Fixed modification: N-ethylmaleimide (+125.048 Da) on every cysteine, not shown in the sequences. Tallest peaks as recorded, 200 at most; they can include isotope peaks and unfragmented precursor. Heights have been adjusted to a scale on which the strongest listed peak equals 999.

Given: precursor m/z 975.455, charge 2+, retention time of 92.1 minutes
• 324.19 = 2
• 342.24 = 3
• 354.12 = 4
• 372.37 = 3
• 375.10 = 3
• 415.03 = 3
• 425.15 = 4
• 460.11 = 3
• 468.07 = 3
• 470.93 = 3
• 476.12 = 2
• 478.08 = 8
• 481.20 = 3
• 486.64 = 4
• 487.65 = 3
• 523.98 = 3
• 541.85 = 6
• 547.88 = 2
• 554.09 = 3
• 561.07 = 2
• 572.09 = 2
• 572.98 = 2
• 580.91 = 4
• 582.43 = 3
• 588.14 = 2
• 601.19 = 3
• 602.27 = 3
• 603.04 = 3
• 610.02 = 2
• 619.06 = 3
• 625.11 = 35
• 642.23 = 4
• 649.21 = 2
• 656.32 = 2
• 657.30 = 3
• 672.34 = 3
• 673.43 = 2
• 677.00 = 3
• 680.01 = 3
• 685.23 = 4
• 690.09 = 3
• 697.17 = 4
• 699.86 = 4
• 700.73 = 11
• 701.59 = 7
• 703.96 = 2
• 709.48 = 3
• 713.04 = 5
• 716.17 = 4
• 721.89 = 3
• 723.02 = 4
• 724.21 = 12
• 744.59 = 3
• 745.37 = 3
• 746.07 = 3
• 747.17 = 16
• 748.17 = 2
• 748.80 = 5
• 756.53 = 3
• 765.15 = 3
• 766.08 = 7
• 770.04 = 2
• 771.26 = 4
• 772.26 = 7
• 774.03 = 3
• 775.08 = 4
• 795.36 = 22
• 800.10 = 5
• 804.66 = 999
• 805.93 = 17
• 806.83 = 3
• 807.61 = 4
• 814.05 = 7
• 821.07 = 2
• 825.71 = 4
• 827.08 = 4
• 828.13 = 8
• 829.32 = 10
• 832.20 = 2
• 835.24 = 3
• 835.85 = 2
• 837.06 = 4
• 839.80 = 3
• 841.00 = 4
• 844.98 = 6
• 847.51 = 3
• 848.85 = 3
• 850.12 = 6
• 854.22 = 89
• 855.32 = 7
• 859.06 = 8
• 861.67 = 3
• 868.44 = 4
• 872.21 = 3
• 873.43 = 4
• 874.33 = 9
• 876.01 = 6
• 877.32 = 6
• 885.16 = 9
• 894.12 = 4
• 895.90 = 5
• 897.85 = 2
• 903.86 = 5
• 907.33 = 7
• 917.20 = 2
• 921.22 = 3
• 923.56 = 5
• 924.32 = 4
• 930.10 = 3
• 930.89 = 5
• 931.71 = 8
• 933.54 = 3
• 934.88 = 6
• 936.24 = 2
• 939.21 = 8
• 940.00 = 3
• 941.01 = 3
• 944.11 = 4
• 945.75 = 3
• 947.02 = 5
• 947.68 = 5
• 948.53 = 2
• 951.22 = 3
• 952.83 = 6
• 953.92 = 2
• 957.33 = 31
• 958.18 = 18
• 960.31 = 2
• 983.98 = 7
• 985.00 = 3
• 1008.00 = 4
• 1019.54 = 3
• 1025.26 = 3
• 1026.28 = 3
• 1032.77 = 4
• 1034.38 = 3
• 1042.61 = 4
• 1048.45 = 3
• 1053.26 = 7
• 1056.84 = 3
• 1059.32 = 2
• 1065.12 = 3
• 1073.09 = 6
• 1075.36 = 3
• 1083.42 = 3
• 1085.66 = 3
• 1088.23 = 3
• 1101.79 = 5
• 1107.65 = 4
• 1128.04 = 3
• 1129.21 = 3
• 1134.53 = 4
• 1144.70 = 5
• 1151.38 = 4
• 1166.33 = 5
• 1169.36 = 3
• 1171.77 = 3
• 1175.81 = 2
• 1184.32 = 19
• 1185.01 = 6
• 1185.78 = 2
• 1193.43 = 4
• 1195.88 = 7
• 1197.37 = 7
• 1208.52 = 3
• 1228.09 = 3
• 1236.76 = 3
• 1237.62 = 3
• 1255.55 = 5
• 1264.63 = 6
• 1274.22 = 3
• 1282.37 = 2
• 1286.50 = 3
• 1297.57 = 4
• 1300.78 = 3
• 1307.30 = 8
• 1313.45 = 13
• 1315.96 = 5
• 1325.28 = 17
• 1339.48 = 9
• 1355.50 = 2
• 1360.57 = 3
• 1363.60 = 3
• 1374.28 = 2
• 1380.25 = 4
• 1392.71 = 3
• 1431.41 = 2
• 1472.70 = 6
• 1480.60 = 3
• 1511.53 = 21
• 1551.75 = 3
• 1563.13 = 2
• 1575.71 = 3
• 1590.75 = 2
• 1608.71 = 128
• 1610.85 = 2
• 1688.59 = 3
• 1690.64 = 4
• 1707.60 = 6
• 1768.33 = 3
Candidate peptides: {"EIVPPTEMEEAVFTDDK": "99%"}
Modified residues: none; Matched intensity: 60%; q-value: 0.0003; Order taken from the database: E1-I2, P5-E10, A11-V12, F13-K17
Interpreted peaks: 804.66 [y14++], 1608.71 [y14], 854.22 [y15++], 625.11 [y5], 795.36 [y7], 1511.53 [y13]

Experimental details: Proteins were cut into peptides with trypsin. Spectra from Orbitrap Fusion Lumos, fragmentation method CID. Low-resolution MS/MS; allow 0.5 m/z on fragment masses.